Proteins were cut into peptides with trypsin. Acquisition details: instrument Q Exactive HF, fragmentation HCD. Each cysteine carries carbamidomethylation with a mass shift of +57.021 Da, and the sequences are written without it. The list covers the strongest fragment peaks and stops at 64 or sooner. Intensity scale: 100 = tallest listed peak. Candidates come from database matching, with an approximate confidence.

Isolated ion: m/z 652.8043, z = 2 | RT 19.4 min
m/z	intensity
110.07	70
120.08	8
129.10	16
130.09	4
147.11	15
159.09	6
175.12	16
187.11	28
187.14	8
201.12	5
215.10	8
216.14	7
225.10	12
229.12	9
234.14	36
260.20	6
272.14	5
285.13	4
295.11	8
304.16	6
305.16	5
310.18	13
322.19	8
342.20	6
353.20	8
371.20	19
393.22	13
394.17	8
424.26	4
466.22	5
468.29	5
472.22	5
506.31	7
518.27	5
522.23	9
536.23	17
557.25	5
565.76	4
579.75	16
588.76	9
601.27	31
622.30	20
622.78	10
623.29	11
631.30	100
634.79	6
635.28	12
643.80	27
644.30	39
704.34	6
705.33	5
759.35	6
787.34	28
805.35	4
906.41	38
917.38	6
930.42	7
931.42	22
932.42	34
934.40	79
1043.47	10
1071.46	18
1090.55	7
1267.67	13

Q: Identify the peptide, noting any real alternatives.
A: RDAEEWFHSK - confident, 99%

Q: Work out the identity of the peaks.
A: imm. H at 110.07 | imm. F at 120.08 | y1-H2O at 129.10 | y1-NH3 at 130.09 | y1 at 147.11 | imm. W at 159.09 | y2-H2O at 216.14 | internal HS at 225.10 | y2 at 234.14 | b2 at 272.14 | internal FH at 285.13 | y3-H2O at 353.20 | y3 at 371.20 | b6++ at 394.17 | b4 at 472.22 | y4 at 518.27 | b8++ at 536.23 | y9-H2O++ at 565.76 | b9++ at 579.75 | precursor-H2O++ at 643.80 | precursor-H2O++ isotope at 644.30 | b6 at 787.34 | a7 at 906.41 | b7-NH3 at 917.38 | b7 at 934.40 | a8 at 1043.47 | b8 at 1071.46

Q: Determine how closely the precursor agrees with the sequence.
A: Error -0.4 ppm vs. calculated m/z 652.8046.

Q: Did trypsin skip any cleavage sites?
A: 1; cleavage was missed after R1.

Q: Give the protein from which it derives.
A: IF rod domain-containing protein (KRT13, A0A3Q1LJB2), residues 286 to 295.